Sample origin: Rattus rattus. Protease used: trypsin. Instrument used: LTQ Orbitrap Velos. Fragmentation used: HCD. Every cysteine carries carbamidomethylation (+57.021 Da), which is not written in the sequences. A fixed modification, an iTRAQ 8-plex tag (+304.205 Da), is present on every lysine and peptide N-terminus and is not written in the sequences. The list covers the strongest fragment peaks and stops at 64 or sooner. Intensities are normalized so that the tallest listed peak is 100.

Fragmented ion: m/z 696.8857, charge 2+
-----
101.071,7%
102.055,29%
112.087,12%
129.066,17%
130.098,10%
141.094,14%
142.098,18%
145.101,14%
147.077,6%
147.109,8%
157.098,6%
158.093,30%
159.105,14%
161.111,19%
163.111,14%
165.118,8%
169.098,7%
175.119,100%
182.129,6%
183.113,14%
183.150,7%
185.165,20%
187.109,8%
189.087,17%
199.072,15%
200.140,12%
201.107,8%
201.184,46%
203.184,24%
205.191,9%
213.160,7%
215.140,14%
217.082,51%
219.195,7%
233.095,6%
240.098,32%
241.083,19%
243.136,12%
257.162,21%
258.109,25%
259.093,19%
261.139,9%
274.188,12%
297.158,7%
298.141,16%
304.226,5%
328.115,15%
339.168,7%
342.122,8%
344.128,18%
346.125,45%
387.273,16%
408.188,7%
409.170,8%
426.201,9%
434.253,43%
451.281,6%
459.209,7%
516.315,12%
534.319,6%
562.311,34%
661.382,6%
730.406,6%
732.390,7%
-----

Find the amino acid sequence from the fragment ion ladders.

The precursor appears at m/z 696.8857 with charge 2+; its neutral mass is 1391.757 Da.

y ions in order from the C-terminus, measured from water plus a proton (19.018):
y1 175.119: +156.101 = R
y2 274.188: +99.069 = V
y3 387.273: +113.085 = L/I
y4 516.315: +129.042 = E
y6 732.390: +216.075 = possibly D + T, or E + S
Between the last y ion and the whole peptide (MH+): 660.37 = a gap that this step does not resolve

b ladder from the N-terminus, baseline proton = 1.007:
b1 434.253: +433.246 = E with the terminal +304.21
b2 562.311: +128.058 = Q
b3 661.382: +99.071 = V

The steps fix EQV[216.075]ELVR, where a mass stands for residues that they leave open. Any L could be I.

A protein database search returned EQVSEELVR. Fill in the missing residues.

- SE: calculated 216.075, observed 216.075
Total: 1391.756 Da calculated, 1391.757 Da from the precursor.

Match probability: 99%
Fragment assignments: Q immonium (101.071) | E immonium (102.055) | R-NH3 immonium (112.087) | y1-NH3 (158.093) | y1 (175.119) | y2-NH3 (257.162) | y2 (274.188) | int SEE-H2O (328.115) | int SEE (346.125) | y3 (387.273) | b1 (434.253) | int SEEL (459.209) | y4 (516.315) | a2 (534.319) | b2 (562.311) | b3 (661.382) | b4-H2O (730.406) | y6 (732.390)